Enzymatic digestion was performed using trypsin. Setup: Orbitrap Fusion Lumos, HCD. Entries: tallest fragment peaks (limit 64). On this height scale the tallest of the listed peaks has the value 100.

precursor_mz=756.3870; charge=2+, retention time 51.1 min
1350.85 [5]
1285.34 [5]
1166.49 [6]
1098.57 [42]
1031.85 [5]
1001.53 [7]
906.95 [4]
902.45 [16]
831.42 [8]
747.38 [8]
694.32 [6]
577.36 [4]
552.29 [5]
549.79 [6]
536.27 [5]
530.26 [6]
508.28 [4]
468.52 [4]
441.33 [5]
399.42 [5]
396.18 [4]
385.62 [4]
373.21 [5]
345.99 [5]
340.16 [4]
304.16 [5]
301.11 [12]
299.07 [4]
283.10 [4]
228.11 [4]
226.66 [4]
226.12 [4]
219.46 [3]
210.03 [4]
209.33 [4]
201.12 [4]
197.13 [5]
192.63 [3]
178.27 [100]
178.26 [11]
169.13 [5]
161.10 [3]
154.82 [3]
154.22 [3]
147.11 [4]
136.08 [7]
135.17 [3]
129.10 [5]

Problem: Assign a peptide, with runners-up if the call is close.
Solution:
* QGDLPVASLTPEER (almost certain, 99%)

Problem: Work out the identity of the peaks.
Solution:
ion	m/z
y2	304.16
y4	530.26
y7	831.42
y8	902.45
y9	1001.53
y10	1098.57
y10^2	549.79
b3	301.11
b3-H2O	283.10
b4-H2O	396.18
precursor-H2O^2	747.38
internal ASLT	373.21

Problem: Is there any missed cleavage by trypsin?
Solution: Missed cleavages: none.

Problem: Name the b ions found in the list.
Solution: b3.

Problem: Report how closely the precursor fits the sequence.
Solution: The m/z should be 756.3886 in theory, so the error is -2.2 ppm.